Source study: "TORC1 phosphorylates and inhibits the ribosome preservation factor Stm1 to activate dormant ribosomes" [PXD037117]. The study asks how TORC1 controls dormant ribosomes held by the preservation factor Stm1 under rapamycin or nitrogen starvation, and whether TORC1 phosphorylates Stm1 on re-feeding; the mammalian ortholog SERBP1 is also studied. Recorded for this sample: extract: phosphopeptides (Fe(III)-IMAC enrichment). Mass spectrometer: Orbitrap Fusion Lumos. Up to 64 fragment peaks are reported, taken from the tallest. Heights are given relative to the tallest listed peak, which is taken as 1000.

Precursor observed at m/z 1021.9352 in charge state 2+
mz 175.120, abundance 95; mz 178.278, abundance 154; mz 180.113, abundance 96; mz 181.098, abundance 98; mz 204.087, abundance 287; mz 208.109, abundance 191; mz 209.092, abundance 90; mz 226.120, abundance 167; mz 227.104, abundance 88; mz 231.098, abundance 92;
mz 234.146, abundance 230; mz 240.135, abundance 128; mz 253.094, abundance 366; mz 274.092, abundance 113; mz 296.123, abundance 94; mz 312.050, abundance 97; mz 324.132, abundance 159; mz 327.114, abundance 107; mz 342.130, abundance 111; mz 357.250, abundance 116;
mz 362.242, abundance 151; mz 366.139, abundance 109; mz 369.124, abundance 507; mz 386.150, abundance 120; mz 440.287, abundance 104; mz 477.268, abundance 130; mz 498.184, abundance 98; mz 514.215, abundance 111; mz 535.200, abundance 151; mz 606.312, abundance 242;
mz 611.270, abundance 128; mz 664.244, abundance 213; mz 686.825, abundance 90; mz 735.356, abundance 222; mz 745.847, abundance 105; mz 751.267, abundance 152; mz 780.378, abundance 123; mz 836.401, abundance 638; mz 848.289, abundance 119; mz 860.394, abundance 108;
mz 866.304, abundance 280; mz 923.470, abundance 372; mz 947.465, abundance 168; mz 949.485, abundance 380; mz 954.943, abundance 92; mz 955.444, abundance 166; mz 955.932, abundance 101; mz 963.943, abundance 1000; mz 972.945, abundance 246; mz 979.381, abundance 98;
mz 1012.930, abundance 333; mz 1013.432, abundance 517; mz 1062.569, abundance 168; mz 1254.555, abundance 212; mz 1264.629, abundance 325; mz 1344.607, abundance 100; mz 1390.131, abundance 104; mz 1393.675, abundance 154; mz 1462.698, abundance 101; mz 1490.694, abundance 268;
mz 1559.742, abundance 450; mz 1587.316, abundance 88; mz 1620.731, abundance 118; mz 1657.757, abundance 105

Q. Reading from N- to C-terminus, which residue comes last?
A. The residue is lysine (K).

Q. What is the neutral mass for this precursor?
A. 2041.856 Da, found by subtracting 1.00728 from the m/z and multiplying the difference by 2.

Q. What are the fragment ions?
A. 234.146 y2; 362.242 y3; 477.268 y4; 606.312 y5; 735.356 y6; 836.401 y7; 949.485 y8; 1062.569 y9; 1264.629 y11; 1393.675 y12; 226.120 b2; 386.150 b3; 1462.698 y13-H3PO4; 1559.742 y14-H3PO4; 780.378 y14-H3PO4^2; 860.394 y15-H3PO4^2; 208.109 b2-H2O; 209.092 b2-NH3; 369.124 b3-NH3; 972.945 precursor-H3PO4^2; 1012.930 precursor-H2O^2; 1013.432 precursor-NH3^2; 231.098 int TE

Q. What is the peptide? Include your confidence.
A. {"QPC[+57.0215]PS[+79.9663]ESDIITEEDKSK": "95%"}

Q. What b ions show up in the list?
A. b2 and b3.

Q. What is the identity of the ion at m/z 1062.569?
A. Ion: y9. m/z: 1062.569. Corresponds to the last 9 residues (IITEEDKSK), charge 1+.

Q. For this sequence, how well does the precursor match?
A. The deviation from the calculated m/z of 1021.9348 is +0.3 ppm.